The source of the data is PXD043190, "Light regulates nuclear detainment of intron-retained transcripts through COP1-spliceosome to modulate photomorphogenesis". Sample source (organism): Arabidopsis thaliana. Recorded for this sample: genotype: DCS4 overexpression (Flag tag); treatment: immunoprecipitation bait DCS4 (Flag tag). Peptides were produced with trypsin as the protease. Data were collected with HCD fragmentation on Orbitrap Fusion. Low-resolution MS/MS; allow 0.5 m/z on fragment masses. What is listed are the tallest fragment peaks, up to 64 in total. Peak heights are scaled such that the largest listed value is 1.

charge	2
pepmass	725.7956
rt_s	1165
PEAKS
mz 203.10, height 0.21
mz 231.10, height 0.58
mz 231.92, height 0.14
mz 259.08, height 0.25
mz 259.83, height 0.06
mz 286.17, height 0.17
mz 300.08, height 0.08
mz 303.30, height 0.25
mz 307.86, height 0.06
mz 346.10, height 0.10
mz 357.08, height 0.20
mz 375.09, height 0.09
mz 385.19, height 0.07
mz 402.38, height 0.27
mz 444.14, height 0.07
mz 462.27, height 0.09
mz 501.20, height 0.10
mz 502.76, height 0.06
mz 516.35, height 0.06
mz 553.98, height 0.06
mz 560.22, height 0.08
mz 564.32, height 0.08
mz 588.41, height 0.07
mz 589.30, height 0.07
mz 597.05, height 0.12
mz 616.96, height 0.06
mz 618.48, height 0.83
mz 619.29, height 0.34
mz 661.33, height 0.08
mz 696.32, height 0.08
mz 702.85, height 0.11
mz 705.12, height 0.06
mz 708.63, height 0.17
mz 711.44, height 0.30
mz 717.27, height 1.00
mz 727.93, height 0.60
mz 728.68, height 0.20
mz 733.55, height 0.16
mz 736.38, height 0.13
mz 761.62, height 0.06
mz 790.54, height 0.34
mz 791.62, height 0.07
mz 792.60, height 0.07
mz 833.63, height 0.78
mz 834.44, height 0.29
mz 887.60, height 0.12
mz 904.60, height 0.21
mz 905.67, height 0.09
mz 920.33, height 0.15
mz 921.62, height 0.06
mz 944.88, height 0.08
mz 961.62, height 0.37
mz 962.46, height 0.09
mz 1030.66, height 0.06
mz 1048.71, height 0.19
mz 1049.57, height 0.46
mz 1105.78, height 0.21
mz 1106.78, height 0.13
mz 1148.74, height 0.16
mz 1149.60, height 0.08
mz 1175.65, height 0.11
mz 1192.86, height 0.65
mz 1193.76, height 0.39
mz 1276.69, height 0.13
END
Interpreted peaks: 303.30: y2 | 402.38: y3 | 618.48: y5 | 733.55: y6 | 790.54: y7 | 904.60: y8 | 961.62: y9 | 1048.71: y10 | 1105.78: y11 | 1192.86: y12 | 597.05: y12^2 | 661.33: b7 | 833.63: b9 | 920.33: b10 | 1049.57: b11 | 1148.74: b12 | 1276.69: b13 | 887.60: y8-17 | 1030.66: y10-18 | 1175.65: y12-17 | 385.19: b4-18 | 462.27: a5 | 717.27: precursor-18^2 | 619.29: y5 isotope | 791.62: y7 isotope | 834.44: b9 isotope | 905.67: y8 isotope | 962.46: y9 isotope | 1106.78: y11 isotope | 1149.60: b12 isotope | 1193.76: y12 isotope
Proposed peptide: M[Oxidation]E[Dehydrated]SGSGNGDSEVQR
Confidence: 90%
Mods: oxidation on M1 and dehydration on E2 | Chemical formula: C54H87N19O26S | Monoisotopic mass: 1449.5790 Da | Error: -1.6 ppm | Matched intensity: 64% | Bonds covered: 12 of 13 | Observed mass: 1449.577 Da | Residues whose order the peaks leave open: M1-E2